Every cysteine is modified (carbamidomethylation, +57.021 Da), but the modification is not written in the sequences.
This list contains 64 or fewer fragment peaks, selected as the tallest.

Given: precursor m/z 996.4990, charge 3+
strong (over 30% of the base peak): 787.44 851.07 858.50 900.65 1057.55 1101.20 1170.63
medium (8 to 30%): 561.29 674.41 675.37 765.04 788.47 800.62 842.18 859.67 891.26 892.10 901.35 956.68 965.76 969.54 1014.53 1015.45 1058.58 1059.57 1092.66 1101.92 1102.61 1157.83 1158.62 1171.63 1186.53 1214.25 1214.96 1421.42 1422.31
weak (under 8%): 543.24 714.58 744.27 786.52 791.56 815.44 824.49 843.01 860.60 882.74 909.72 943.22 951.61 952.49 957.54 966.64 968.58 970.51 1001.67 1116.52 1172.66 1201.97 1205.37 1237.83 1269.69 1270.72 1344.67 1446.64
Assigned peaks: 561.29 y5 | 674.41 y6 +I | 787.44 y7 +I | 858.50 y8 +A | 1057.55 y10 +AQ | 1170.63 y11 +L | 1269.69 y12 +V | 815.44 b8 | 1186.53 b12 | 1001.67 b21^2+ | 1101.20 b23^2+ +QA | 1157.83 b24^2+ +I | 1214.25 b25^2+ +I | 1421.42 b29^2+ | 543.24 y5-H2O | 968.58 y9-H2O | 969.54 y9-NH3 | 765.04 b16-H2O^2+ | 800.62 b17-H2O^2+ | 851.07 b18-H2O^2+ | 900.65 b19-H2O^2+ | 675.37 y6 isotope | 788.47 y7 isotope | 859.67 y8 isotope | 970.51 y9-NH3 isotope | 1058.58 y10 isotope | 1171.63 y11 isotope
Proposed peptide: EVASQANDQAGDGTTTATVLAQAIIS[+27.9949]EGLK
ID confidence: unlikely
Observed mass: 2986.475 Da

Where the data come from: Proteolysis: trypsin. Recorded on LTQ Orbitrap XL ETD. Fragments were measured at unit resolution, so match them within 0.5 m/z.